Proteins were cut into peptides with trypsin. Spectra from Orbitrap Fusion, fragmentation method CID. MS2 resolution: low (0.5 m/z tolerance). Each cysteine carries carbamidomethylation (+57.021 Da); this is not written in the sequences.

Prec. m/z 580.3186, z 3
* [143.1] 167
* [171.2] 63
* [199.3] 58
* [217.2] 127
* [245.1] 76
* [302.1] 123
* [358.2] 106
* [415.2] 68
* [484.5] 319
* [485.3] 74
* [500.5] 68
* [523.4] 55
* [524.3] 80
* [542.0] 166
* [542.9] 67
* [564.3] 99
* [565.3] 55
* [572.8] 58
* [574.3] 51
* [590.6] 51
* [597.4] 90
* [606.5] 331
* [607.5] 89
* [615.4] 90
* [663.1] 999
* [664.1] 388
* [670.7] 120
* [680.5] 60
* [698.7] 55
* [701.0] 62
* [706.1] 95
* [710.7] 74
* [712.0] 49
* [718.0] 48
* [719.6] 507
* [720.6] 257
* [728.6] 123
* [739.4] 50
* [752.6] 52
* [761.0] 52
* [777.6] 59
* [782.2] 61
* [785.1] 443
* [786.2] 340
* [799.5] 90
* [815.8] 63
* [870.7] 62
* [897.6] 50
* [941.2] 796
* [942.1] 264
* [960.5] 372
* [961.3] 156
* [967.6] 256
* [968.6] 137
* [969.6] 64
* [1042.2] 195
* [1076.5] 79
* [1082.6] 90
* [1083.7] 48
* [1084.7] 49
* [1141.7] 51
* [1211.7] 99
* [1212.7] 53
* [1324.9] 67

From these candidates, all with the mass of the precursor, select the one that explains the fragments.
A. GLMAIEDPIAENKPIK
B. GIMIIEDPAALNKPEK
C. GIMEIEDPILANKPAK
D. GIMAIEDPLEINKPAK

B - GIMIIEDPAALNKPEK.

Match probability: 0.99
Annotation: 615.4 (y5+), 728.6 (y6+), 799.5 (y7+), 870.7 (y8+), 967.6 (y9+), 484.5 (y9++), 1082.6 (y10+), 542.0 (y10++), 1211.7 (y11+), 606.5 (y11++), 1324.9 (y12+), 663.1 (y12++), 719.6 (y13++), 785.1 (y14++), 171.2 (b2+), 302.1 (b3+), 415.2 (b4+), 143.1 (a2+), 597.4 (y5-H2O+ or y11-H2O++), 968.6 (y9+ M+1), 1083.7 (y10+ M+1), 1212.7 (y11+ M+1)